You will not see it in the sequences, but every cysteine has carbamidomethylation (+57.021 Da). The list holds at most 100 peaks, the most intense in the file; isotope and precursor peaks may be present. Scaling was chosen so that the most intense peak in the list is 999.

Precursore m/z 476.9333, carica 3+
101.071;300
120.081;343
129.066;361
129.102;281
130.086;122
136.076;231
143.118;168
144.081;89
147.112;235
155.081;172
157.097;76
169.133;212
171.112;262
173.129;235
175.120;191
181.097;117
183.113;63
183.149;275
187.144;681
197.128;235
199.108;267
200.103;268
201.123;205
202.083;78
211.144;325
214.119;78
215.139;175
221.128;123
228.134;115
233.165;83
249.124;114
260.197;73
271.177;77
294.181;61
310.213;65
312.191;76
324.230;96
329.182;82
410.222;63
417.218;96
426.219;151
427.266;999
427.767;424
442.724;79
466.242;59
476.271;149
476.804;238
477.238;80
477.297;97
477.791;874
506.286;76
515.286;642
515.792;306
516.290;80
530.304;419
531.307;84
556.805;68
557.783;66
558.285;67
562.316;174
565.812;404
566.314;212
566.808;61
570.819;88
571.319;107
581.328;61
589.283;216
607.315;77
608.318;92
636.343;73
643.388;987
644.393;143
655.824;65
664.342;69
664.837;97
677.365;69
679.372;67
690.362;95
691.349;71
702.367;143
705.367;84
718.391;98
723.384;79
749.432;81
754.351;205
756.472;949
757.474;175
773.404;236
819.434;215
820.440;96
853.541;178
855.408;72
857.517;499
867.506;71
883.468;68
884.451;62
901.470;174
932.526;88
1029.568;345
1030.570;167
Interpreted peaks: 147.112 (y1), 260.197 (y2), 581.328 (y5), 718.391 (y6), 819.434 (y7), 410.222 (y7++), 932.526 (y8), 1029.568 (y9), 515.286 (y9++), 565.812 (y10++), 679.372 (y13++), 129.066 (b2), 200.103 (b3), 129.102 (y1-H2O), 130.086 (y1-NH3), 506.286 (y9-H2O++), 556.805 (y10-H2O++), 101.071 (a2), 228.134 (int. GAV), 294.181 (int. TPL-H2O), 312.191 (int. TPL), 329.182 (int. GAVT), 120.081 (immonium F), 515.792 (y9++ isotope), 516.290 (y9++ 2nd isotope), 566.314 (y10++ isotope), 820.440 (y7 isotope), 1030.570 (y9 isotope)
Call: AGAVTPLTHSSFLK
Estimated probability: 0.99
Modifications: none | Precursor error: +0.6 ppm | Matched intensity: 27% | Bond coverage: 11 of 13 | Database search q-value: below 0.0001 | Observed mass: 1427.778 Da | Residues whose order the peaks leave open: S10-F12
Apparently also in the isolation window: VPLIINQR (2+), giving 175.120 (y1), 197.128 (b2), 310.213 (b3), 417.218 (y3), 530.304 (y4), 643.388 (y5), 756.472 (y6)

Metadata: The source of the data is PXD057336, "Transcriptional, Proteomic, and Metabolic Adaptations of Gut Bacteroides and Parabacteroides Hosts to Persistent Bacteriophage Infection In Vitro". Digestion: trypsin. Note that the data were acquired on Orbitrap Exploris 480 with HCD fragmentation.